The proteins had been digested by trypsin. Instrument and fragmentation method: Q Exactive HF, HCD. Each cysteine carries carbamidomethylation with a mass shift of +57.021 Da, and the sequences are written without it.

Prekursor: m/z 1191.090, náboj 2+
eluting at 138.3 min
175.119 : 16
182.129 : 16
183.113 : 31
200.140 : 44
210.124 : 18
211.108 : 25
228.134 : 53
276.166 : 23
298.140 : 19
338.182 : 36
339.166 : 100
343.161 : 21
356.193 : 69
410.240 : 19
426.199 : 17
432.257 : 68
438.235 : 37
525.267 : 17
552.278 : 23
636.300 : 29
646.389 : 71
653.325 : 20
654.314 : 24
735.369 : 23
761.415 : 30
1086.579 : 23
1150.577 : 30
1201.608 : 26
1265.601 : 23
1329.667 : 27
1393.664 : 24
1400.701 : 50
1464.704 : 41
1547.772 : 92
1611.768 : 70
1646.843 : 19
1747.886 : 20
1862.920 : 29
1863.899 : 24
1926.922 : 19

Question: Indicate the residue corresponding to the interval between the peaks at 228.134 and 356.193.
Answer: The distance between the peaks is 128.059, which fits the residue mass of glutamine (Q), 128.059.

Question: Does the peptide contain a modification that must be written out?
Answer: Yes, it has oxidation on M13.

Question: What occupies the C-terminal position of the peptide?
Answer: The residue is arginine (R).

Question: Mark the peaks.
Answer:
* 175.119 = y1
* 276.166 = y2
* 432.257 = y4
* 646.389 = y6
* 761.415 = y7
* 1150.577 = y10
* 1265.601 = y11
* 1393.664 = y12
* 1464.704 = y13
* 1611.768 = y14
* 1926.922 = y17
* 228.134 = b2
* 356.193 = b3
* 1086.579 = y10-CH4SO
* 1201.608 = y11-CH4SO
* 1329.667 = y12-CH4SO
* 1400.701 = y13-CH4SO
* 1547.772 = y14-CH4SO
* 1646.843 = y15-CH4SO
* 1747.886 = y16-CH4SO
* 1862.920 = y17-CH4SO
* 210.124 = b2-H2O
* 211.108 = b2-NH3
* 338.182 = b3-H2O
* 339.166 = b3-NH3
* 438.235 = b4-NH3
* 552.278 = b5-H2O
* 653.325 = b6-H2O
* 654.314 = b6-NH3
* 200.140 = a2
* 343.161 = QVD internal

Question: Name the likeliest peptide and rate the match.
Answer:
1. QVQVDTVFAQDEM(+15.99)IDTIGVTR [0.99]

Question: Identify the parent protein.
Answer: Large ribosomal subunit protein uL3 (rpl-3, P50880, Caenorhabditis elegans), residues 204 to 224.

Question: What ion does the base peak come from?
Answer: Ion: b3-NH3. m/z: 339.166. Corresponds to the first 3 residues (QVQ), charge 1+ after loss of ammonia.

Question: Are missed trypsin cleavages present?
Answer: Missed sites: 0.